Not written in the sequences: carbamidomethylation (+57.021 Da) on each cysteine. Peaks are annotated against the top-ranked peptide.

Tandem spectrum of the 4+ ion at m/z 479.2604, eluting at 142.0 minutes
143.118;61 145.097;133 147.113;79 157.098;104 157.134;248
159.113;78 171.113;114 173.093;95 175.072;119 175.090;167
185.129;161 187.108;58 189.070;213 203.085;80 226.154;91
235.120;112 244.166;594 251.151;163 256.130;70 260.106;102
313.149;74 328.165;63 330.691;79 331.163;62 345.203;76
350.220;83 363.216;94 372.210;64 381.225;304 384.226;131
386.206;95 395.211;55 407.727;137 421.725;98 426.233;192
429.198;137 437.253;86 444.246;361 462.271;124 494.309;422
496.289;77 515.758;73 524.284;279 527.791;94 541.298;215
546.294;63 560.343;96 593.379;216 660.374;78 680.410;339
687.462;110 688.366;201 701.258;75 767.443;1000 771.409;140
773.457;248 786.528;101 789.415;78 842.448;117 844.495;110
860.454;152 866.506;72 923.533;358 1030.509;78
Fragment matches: {"145.097": "int TA-CO", "147.113": "y1", "157.098": "int GV", "159.113": "int VS-CO", "173.093": "int TA", "175.072": "a2", "175.090": "int AM-CO", "187.108": "int VS", "189.070": "int MG", "203.085": "int AM", "226.154": "y2-H2O", "235.120": "int HP", "244.166": "y2", "251.151": "int IH", "260.106": "int AMG", "313.149": "b3-H2O", "331.163": "b3", "350.220": "int VIH", "363.216": "y3-H2O", "381.225": "y3", "384.226": "y7 2+", "386.206": "b7-H2O 2+", "395.211": "b7 2+", "421.725": "b8-H2O 2+", "426.233": "b4-H2O", "437.253": "int SVIH", "444.246": "b4", "462.271": "y9 2+", "494.309": "y4", "515.758": "b10-H2O 2+", "527.791": "y10 2+", "541.298": "b5", "593.379": "y5", "660.374": "a6", "680.410": "y6", "688.366": "b6", "767.443": "y7", "771.409": "b7-H2O", "789.415": "b7", "842.448": "b8-H2O", "860.454": "b8", "866.506": "y8", "923.533": "y9", "1030.509": "b10-H2O"}
Call: DSKLPFTAMGVSSVIHPK
Confidence: firm, 99%
Mods: none
Matched intensity: 76%
Backbone bonds with an ion: 15 of 17
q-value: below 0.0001
Protein match: Oxygen-dependent coproporphyrinogen-III oxidase, mitochondrial (Cpox, P36552)
Residues: 222-239
Order taken from the database: D1-K3

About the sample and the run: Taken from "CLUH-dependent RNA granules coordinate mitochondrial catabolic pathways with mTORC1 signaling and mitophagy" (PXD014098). The sample originates from Mus musculus. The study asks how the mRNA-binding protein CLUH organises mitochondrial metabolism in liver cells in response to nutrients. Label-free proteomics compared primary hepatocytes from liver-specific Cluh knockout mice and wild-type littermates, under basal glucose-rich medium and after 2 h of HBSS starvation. Sample details: material: primary hepatocytes; genotype: liver-specific Cluh knockout. The proteins underwent trypsin digestion. Data were collected with HCD fragmentation on Q Exactive.